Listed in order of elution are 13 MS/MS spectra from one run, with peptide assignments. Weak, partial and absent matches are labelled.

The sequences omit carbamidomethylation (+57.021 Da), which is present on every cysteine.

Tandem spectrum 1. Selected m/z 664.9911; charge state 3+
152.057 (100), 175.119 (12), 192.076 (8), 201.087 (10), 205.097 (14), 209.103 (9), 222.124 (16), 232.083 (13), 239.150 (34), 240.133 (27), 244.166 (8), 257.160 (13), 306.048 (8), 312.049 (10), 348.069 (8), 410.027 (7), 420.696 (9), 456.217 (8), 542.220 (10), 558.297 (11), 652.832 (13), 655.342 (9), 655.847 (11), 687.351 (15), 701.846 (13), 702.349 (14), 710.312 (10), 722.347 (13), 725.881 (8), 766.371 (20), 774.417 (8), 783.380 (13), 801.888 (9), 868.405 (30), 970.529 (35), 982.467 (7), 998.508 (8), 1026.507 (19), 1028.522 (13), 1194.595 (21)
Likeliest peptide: no confident match
Precursor neutral mass: 1991.951 Da

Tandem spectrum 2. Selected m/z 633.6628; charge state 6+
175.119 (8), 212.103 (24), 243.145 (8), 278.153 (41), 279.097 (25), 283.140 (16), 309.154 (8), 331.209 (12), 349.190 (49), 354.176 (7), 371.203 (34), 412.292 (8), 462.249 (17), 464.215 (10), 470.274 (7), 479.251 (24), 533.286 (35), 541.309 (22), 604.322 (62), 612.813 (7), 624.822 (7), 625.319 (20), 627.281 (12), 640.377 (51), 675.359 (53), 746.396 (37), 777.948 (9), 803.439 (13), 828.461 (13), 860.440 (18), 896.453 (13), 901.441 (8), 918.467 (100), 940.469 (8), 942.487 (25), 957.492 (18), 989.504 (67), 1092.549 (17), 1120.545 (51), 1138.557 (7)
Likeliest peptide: none found
Precursor neutral mass: 3795.933 Da
A peptide near this m/z would explain some peaks: RVDVAVYDAMK (2+), giving y2 278.153, y3 349.190, b3 371.203, y4 464.215, b4 470.274, b5 541.309, y5 627.281, b6 640.377, b7 803.439, y8 896.453, b8 918.467, b9 989.504, b10 1120.545

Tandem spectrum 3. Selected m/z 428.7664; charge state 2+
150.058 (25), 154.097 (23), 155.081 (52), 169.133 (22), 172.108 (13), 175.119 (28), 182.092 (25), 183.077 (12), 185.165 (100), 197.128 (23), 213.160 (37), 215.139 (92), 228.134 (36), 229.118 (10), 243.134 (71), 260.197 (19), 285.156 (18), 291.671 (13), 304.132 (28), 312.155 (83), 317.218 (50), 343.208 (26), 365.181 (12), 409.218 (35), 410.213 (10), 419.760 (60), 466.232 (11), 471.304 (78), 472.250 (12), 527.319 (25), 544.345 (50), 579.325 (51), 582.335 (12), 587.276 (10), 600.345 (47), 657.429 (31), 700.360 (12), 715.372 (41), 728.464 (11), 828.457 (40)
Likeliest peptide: QALNLGLK
Estimated confidence: 0.95
Mods: none
Elemental formula: C38H69N11O11
Monoisotopic mass: 855.5178 Da
Intensity explained: 29%
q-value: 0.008
From protein: Ornithine cyclodeaminase/mu-crystallin family protein (SPOA0147, Q5LL80)
Organism: Ruegeria pomeroyi
Precursor neutral mass: 855.518 Da
Fragment matches:
| m/z | ion |
|---|---|
| 172.108 | a2 |
| 182.092 | b2-H2O |
| 183.077 | b2-NH3 |
| 260.197 | y2 |
| 285.156 | internal NLG |
| 317.218 | y3 |
| 409.218 | b4-H2O |
| 419.760 | p-H2O++ |
| 527.319 | y5-NH3 |
| 544.345 | y5 |
| 579.325 | b6-H2O |
| 657.429 | y6 |
| 728.464 | y7 |
Probable co-eluting peptide: IVLELDEPARK (3+), giving b2 213.160, y4 471.304, y5 600.345, y6 715.372, y7 828.457

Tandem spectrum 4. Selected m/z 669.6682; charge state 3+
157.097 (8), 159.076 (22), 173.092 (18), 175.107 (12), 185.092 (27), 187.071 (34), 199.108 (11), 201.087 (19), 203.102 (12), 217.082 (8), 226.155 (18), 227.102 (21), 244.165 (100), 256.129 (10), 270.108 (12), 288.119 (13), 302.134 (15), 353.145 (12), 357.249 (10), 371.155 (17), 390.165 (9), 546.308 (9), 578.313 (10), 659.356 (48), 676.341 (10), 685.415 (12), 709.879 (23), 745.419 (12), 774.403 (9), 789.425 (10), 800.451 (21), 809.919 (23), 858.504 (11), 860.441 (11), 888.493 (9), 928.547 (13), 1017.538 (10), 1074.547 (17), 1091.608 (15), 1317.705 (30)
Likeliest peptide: unassigned
Precursor neutral mass: 2005.983 Da

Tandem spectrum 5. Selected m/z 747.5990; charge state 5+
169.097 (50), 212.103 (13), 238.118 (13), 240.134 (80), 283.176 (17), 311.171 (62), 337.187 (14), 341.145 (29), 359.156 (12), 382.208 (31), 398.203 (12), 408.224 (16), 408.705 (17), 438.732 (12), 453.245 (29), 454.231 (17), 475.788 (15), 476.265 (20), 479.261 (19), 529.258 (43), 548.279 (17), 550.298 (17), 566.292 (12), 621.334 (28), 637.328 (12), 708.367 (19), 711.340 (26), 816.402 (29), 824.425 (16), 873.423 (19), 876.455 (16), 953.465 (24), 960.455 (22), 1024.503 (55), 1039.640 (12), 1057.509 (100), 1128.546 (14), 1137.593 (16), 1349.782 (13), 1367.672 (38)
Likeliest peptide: not identified
Precursor neutral mass: 3732.959 Da
A peptide near this m/z would explain some peaks: DAATIAEIYSTQGR (2+), giving b4 359.156, y5 548.279, y6 711.340, y7 824.425, y8 953.465, y9 1024.503, y10 1137.593

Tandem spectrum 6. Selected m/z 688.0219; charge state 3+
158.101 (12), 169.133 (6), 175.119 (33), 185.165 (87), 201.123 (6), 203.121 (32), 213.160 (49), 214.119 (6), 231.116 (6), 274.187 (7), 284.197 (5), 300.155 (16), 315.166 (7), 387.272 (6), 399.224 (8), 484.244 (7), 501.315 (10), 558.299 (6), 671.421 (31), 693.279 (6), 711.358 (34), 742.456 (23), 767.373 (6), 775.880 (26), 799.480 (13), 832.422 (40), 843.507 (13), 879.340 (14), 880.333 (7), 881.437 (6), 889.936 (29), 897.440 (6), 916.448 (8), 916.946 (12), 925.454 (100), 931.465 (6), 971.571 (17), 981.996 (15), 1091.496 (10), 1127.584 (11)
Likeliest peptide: none found
Precursor neutral mass: 2061.044 Da

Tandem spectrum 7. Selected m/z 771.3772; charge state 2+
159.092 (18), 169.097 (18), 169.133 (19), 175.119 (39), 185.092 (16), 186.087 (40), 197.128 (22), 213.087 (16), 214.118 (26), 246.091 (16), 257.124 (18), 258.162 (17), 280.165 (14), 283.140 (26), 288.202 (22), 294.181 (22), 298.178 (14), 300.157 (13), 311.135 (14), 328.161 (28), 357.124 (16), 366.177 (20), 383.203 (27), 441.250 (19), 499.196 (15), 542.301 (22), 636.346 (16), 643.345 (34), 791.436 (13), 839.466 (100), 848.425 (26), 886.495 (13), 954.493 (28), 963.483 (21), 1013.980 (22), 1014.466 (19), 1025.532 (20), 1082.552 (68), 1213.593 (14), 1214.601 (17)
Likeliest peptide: AAANMGADPVTTFFK via the M+1 peak
Estimated confidence: 0.90
Mods: none
Elemental formula: C69H105N17O21S
Monoisotopic mass: 1539.7392 Da
Intensity explained: 64%
Precursor neutral mass: 1540.740 Da (M+1 peak)
Fragment matches:
| m/z | ion |
|---|---|
| 169.133 | internal PV-CO |
| 185.092 | internal DP-CO |
| 186.087 | internal AN |
| 197.128 | internal PV |
| 213.087 | internal DP |
| 214.118 | b3 |
| 246.091 | internal NM |
| 257.124 | internal AAN |
| 280.165 | internal PVT-H2O |
| 294.181 | y2 |
| 298.178 | internal PVT |
| 311.135 | b4-NH3 |
| 328.161 | b4 |
| 441.250 | y3 |
| 499.196 | b6-NH3 |
| 542.301 | y4 |
| 643.345 | y5 |
| 839.466 | y7 |
| 954.493 | y8 |
| 1025.532 | y9 |
| 1082.552 | y10 |
| 1213.593 | y11 |
| 1214.601 | y11 M+1 |

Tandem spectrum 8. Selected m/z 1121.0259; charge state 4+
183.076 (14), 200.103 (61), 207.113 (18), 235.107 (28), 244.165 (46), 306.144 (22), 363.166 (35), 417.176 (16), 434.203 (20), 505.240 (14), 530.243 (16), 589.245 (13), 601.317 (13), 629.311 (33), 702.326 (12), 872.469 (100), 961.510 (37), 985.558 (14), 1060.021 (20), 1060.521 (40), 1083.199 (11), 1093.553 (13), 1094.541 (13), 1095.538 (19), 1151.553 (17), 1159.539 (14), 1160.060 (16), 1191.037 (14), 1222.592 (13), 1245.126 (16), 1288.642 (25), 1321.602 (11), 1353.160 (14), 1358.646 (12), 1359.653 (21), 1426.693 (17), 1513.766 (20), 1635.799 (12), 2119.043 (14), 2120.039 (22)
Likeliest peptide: none found
Precursor neutral mass: 4480.074 Da

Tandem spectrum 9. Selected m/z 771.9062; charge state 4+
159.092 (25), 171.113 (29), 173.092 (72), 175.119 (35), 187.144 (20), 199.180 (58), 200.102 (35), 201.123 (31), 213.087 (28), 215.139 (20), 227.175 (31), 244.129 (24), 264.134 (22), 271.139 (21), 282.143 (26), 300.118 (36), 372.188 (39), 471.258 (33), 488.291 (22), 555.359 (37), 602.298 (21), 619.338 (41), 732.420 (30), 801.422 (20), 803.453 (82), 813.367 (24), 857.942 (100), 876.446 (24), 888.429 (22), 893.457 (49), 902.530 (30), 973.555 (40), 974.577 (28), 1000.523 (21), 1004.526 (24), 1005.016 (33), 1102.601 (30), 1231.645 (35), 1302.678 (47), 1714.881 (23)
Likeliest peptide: unknown
Precursor neutral mass: 3083.596 Da

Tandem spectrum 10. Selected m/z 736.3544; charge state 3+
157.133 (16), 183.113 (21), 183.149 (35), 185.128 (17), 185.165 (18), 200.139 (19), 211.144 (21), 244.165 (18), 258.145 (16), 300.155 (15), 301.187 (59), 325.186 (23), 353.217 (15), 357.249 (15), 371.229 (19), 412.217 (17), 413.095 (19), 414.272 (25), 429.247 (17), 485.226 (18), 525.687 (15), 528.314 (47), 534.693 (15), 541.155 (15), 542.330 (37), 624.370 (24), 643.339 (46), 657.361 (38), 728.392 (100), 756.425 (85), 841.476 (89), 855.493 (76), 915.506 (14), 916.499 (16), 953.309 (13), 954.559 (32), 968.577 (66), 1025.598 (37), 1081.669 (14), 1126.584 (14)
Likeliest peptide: no reliable match
Precursor neutral mass: 2206.041 Da
A peptide near this m/z would explain some peaks: VGTLVATPLNCLLVLDNGPIK (3+), giving b3 258.145, y3 357.249, b4 371.229, y4 414.272, y5 528.314, y6 643.339, y7 756.425, y8 855.493, y9 968.577

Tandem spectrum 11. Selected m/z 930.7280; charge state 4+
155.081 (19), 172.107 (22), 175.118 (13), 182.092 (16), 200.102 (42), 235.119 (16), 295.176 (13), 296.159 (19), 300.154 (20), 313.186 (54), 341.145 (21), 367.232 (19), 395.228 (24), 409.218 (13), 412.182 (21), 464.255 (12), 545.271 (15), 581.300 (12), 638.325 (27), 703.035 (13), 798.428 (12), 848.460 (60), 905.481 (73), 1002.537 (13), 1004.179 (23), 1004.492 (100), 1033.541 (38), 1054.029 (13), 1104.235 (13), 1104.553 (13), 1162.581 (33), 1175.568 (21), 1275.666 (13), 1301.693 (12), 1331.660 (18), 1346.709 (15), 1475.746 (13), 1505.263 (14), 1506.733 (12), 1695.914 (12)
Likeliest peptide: not identified
Precursor neutral mass: 3718.883 Da

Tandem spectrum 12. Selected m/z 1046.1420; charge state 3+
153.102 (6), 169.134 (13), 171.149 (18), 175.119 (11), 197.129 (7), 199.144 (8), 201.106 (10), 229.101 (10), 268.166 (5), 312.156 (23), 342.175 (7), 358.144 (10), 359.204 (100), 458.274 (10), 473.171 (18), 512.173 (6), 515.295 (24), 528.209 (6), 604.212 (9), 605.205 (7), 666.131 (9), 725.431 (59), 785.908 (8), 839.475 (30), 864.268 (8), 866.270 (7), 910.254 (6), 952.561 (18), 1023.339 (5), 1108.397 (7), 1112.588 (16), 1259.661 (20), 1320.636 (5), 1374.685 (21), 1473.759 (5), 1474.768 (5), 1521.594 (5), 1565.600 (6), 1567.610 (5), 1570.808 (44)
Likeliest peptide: no peptide assigned
Precursor neutral mass: 3135.404 Da

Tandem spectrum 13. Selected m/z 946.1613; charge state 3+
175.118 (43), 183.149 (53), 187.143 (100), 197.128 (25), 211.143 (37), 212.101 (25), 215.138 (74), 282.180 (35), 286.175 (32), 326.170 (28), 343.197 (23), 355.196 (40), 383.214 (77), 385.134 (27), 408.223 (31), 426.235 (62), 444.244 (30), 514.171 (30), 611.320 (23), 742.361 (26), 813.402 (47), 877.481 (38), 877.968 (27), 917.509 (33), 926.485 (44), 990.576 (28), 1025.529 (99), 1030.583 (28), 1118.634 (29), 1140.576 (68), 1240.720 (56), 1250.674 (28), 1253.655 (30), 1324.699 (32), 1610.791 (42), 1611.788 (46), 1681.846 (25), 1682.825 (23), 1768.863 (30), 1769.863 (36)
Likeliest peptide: unidentified
Precursor neutral mass: 2835.462 Da
A peptide near this m/z would explain some peaks: TIASAITGAPIASAGNDALDVLAMLDHAR (3+), giving y1 175.118, b2 215.138, b3 286.175, y3 383.214, b5 444.244, y7 813.402, y8 926.485, y10 1140.576, y12 1324.699, y15 1610.791, y17 1768.863

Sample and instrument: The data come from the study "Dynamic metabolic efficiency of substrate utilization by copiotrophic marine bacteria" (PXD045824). The study covers Alteromonas macleodii and Ruegeria pomeroyi DSS-3. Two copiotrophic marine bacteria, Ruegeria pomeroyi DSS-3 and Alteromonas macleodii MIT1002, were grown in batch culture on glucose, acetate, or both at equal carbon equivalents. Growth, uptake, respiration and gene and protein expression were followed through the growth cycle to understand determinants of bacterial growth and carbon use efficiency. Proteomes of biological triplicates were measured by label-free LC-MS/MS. Sample details: strain: DSS-3; material: cells; medium: glucose + acetate. Protease used: trypsin. Instrument = Orbitrap Fusion.